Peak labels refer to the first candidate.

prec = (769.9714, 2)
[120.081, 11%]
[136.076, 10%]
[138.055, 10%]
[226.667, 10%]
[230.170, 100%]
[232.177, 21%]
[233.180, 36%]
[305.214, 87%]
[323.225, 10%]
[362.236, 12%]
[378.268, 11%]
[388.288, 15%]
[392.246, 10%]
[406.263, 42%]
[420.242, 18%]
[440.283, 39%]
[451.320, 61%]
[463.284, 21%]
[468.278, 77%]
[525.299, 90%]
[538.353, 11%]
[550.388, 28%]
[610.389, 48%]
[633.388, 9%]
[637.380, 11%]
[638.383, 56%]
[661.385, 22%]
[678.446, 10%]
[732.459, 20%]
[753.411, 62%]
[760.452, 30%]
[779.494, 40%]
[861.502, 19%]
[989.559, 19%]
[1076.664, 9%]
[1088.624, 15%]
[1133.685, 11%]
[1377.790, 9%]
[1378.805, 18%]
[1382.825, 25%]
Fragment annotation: y1 at 451.320, y2 at 550.388, y3 at 678.446, y4 at 779.494, y7 at 1076.664, y8 at 1133.685, b1 at 406.263, b2 at 463.284, b4 at 661.385, b5 at 760.452, b6 at 861.502, b7 at 989.559, b8 at 1088.624, a1 at 378.268, a4 at 633.388, a5 at 732.459, cleaved tag at 305.214
Assignment: [TMTpro]-TGPTVTQVK[TMTpro]
Estimated probability: 99%
Close rivals: n/a
Molecular formula: C56[13C]14H121N13[15N]4O20; Precursor mass error: -2.8 ppm; Share of listed intensity explained: 39%; Bond coverage: 7 of 8; Precursor neutral mass: 1537.928 Da; Residues the ladder does not order: P3-T4

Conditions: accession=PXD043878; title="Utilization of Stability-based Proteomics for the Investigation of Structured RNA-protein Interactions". The sample analysed here came from Homo sapiens. Proteins were cut into peptides with trypsin. Run on Orbitrap Exploris 480, fragmented with HCD.